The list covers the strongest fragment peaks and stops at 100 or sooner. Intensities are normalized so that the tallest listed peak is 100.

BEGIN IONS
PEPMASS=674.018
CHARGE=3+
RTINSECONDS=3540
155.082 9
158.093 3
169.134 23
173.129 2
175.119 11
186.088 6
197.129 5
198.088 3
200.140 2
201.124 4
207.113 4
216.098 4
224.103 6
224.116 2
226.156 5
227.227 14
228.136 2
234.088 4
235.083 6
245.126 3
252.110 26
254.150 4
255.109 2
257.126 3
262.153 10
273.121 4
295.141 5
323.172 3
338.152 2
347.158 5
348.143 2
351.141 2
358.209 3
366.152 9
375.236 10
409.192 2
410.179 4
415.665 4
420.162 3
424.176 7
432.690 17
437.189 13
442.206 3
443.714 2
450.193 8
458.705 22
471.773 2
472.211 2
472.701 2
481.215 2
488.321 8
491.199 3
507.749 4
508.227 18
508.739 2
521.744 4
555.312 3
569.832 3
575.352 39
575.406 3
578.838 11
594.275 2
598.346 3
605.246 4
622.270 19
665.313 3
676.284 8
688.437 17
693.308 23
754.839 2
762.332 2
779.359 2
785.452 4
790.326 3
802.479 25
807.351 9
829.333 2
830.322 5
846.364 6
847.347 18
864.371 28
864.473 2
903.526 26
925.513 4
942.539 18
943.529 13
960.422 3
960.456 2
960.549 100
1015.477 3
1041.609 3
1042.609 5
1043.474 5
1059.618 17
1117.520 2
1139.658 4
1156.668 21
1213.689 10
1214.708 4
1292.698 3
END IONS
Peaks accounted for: 175.119 (y1); 262.153 (y2); 375.236 (y3); 488.321 (y4); 575.352 (y5); 688.437 (y6); 802.479 (y7); 903.526 (y8); 960.549 (y9); 1059.618 (y10); 1156.668 (y11); 578.838 (y11++); 1213.689 (y12); 252.110 (b2); 366.152 (b3); 437.189 (b4); 508.227 (b5); 622.270 (b6); 693.308 (b7); 347.158 (b7++); 807.351 (b8); 864.371 (b9); 432.690 (b9++); 481.215 (b10++); 1117.520 (b12); 158.093 (y1-NH3); 245.126 (y2-NH3); 358.209 (y3-NH3); 785.452 (y7-NH3); 942.539 (y9-H2O); 943.529 (y9-NH3); 471.773 (y9-H2O++); 1041.609 (y10-H2O); 569.832 (y11-H2O++); 598.346 (y12-H2O++); 235.083 (b2-NH3); 348.143 (b3-H2O); 420.162 (b4-NH3); 491.199 (b5-NH3); 605.246 (b6-NH3); 676.284 (b7-NH3); 790.326 (b8-NH3); 846.364 (b9-H2O); 847.347 (b9-NH3); 424.176 (b9-NH3++); 472.211 (b10-H2O++); 472.701 (b10-NH3++); 1043.474 (b11-NH3); 521.744 (b11-H2O++); 224.116 (a2); 409.192 (a4); 594.275 (a6); 665.313 (a7); 779.359 (a8); 155.082 (internal GP); 169.134 (internal PV-CO); 173.129 (internal LS-CO); 186.088 (internal NA); 197.129 (internal PV); 198.088 (internal TN-H2O); 200.140 (internal NL-CO); 201.124 (internal LS); 216.098 (internal TN); 228.136 (internal NL); 254.150 (internal GPV); 255.109 (internal GTN-H2O); 257.126 (internal NAA); 273.121 (internal GTN)
Call: NHNAANANGPVGTNLSLLSR [confident]
Molecular formula: C83H138N30O29; Matched intensity: 83%; Bond coverage: 18 of 19; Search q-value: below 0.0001; Protein: Zinc finger CCCH-type-containing 7Bb (zc3h7bb, E7F4T4); Location: 407-426; Organism: Danio rerio; Measured neutral mass: 2019.032 Da

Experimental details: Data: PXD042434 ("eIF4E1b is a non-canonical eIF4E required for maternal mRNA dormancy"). The sample was taken from Danio rerio. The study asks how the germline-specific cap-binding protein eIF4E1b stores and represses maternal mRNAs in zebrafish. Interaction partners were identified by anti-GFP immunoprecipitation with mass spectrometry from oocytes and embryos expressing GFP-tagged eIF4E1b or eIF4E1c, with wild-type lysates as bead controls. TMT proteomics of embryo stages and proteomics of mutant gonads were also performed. Anti-GFP agarose immunoprecipitation from oocyte or embryo lysates, on-bead tryptic digestion; nanoLC (PepMap C18, 120 min gradient) on Orbitrap Exploris 480 or Orbitrap Eclipse with FAIMS, data-dependent acquisition. Cleavage enzyme: trypsin. Which fragmentation method? HCD.